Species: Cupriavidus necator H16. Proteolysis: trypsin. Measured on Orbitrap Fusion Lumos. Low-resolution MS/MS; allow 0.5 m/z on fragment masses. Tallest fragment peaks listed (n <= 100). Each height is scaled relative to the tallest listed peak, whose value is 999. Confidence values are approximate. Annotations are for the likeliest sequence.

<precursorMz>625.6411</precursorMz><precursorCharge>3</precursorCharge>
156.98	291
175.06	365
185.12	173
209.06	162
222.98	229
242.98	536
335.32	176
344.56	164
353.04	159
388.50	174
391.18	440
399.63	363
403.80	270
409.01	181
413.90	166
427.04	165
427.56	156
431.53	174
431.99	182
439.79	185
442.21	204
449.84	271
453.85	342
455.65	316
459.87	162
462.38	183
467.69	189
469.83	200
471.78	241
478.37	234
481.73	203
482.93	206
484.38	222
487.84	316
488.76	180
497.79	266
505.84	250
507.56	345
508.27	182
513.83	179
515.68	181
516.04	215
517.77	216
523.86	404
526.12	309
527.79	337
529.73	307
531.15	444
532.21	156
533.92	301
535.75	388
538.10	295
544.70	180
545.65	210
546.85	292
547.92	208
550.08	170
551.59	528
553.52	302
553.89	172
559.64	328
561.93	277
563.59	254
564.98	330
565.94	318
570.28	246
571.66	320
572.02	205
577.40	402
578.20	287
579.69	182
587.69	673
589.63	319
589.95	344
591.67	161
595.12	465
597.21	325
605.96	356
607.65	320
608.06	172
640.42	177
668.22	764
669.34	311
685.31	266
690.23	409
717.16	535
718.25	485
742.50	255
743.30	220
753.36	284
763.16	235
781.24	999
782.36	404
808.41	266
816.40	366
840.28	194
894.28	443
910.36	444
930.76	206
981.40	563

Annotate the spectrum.
y1 (175.06), y3 (409.01), y4 (538.10), y5 (595.12), y7 (781.24), y8 (894.28), b2 (209.06), b6 (597.21), b9 (910.36), b9(2+) (455.65), b10 (981.40), y1-H2O (156.98), y7-H2O (763.16), a8 (753.36), b8(2+) or y7(2+) (391.18), b7 or y13(2+) (668.22), y7 isotope (782.36)

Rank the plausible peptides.
- HAAIFGALEALGEGESM[Oxidation]R | confident, 99%

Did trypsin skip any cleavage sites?
It has none.

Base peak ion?
m/z: 781.24 | Ion: y7 | Description: the last 7 residues (GEGESMR), charge 1+